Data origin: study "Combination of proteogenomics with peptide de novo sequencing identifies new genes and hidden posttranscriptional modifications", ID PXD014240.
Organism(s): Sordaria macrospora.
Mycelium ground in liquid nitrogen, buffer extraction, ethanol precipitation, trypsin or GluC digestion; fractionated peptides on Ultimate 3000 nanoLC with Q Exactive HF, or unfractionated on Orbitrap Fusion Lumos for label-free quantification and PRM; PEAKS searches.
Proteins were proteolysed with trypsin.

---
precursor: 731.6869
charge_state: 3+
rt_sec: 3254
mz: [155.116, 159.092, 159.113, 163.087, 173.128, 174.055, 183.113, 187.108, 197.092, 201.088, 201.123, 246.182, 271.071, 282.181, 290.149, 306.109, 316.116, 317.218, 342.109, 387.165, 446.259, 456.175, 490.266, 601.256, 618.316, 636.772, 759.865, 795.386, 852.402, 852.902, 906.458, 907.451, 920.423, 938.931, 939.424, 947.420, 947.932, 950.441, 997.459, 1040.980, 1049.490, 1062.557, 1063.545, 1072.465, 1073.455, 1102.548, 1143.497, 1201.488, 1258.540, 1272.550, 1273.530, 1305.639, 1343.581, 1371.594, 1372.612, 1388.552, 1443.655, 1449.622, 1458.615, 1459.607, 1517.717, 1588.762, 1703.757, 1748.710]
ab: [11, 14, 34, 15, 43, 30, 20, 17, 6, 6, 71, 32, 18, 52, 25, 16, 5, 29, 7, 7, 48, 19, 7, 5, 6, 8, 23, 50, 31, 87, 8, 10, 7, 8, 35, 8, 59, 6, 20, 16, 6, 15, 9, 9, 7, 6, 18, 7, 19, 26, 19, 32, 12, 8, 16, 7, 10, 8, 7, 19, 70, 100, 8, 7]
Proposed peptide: LSVW(+3.99)DAPDQDRPTFDEAVK
Match confidence: high, 90%
Modified residues: oxidation to kynurenine on W4; Molecular formula: C96H145N25O34; Matched intensity: 51%; Protein: Alpha-mannosidase (SMACR_00353, A0A8S8ZHH8); Observed mass: 2192.039 Da; Residues the ladder does not order: L1-S2, V3-W4, P7-D8, Q9-D10, P12-D15, V18-K19
Peak identities:
m/z 246.18: y2
m/z 317.22: y3
m/z 159.11: y3^2
m/z 446.26: y4
m/z 906.46: y8
m/z 1062.56: y9
m/z 1305.64: y11
m/z 1517.72: y13
m/z 1588.76: y14
m/z 852.40: y15^2
m/z 201.12: b2
m/z 490.27: b4
m/z 938.93: b16^2
m/z 183.11: b2-H2O
m/z 282.18: b3-H2O
m/z 173.13: a2
m/z 187.11: int(SV)
m/z 201.09: int(EA)
m/z 290.15: int(VW(+3.99))
m/z 306.11: int(W(+3.99)D)
m/z 316.12: int(DEA)
m/z 456.18: int(PDQD)
m/z 159.09: imm W